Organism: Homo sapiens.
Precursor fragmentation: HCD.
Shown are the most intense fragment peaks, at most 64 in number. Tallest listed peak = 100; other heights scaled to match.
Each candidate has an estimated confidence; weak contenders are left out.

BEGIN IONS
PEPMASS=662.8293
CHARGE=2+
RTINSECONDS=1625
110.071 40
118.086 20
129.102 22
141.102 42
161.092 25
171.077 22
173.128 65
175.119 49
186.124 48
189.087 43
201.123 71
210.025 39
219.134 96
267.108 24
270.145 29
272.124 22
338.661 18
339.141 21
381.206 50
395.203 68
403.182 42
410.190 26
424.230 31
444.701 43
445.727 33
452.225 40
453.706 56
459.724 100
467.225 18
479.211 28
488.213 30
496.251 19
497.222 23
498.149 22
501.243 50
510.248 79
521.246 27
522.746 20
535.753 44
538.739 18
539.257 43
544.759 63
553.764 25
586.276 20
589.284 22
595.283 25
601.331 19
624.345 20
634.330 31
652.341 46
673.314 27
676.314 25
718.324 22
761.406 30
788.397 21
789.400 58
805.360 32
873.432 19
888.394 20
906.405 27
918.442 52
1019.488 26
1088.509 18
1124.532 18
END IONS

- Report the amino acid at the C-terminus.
  Valine, written V.

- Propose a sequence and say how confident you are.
  LSGGHSLHETSTV
How sure: very strong

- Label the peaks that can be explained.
  459.724 -> b9^2, 219.134 -> y2, 510.248 -> b10^2, 201.123 -> b2, 395.203 -> b8^2, 173.128 -> a2, 544.759 -> b11-H2O^2, 789.400 -> b8, 918.442 -> b9, 501.243 -> b10-H2O^2, 652.341 -> b7, 189.087 -> int TS, 539.257 -> b6, 452.225 -> b5, 110.071 -> immonium H, 634.330 -> b7-H2O, 424.230 -> a5, 761.406 -> a8, 521.246 -> b6-H2O, 673.314 -> y6, 1019.488 -> b10, 595.283 -> b12-H2O^2, 161.092 -> int TS-CO, 553.764 -> b11^2, 267.108 -> int HE, 171.077 -> int TS-H2O, 339.141 -> int SGGH, 118.086 -> y1, 624.345 -> a7, 873.432 -> y8, 467.225 -> int SLHE, 1124.532 -> y11, 1088.509 -> b11-H2O

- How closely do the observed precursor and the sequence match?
  Error +1.6 ppm vs. calculated m/z 662.8282.

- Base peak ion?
  That peak, m/z 459.724, is b9^2: the first 9 residues (LSGGHSLHE), charge 2+.

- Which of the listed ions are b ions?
  b2, b5, b6, b7, b8, b9, b10 and b11.

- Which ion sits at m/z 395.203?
  The ion at m/z 395.203 is b8^2, corresponding to the first 8 residues (LSGGHSLH), charge 2+.